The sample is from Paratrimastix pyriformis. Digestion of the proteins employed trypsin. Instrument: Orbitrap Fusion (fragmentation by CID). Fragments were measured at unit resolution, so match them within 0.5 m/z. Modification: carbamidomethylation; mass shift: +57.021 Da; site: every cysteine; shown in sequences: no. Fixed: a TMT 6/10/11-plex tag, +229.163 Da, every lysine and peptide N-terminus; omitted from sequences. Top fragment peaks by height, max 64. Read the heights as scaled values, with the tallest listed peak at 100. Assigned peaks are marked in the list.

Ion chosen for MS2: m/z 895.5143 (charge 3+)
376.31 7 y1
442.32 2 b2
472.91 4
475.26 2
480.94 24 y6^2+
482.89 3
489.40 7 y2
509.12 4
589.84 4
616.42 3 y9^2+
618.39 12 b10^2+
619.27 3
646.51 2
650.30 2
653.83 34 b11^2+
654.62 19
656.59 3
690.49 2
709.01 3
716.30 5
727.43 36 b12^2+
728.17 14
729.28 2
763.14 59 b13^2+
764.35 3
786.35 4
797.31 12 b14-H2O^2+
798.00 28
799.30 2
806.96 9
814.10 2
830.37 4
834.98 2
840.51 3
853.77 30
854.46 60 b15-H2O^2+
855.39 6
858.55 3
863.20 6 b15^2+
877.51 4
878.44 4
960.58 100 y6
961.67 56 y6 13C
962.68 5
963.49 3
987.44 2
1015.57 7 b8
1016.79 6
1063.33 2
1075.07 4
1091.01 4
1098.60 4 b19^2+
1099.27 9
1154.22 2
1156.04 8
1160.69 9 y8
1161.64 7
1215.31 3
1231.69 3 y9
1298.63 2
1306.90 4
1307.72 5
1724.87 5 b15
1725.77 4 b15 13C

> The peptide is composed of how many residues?
21 amino acid residues.

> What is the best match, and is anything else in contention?
1. VLFLQGGAYGAFASIPM[+15.9949]NLLK | 99%

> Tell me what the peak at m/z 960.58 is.
That's y6 at m/z 960.58, in other words the last 6 residues (PMNLLK), charge 1+.

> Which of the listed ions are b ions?
b2, b8, b10, b11, b12, b13, b15 and b19.

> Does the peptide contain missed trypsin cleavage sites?
None were missed.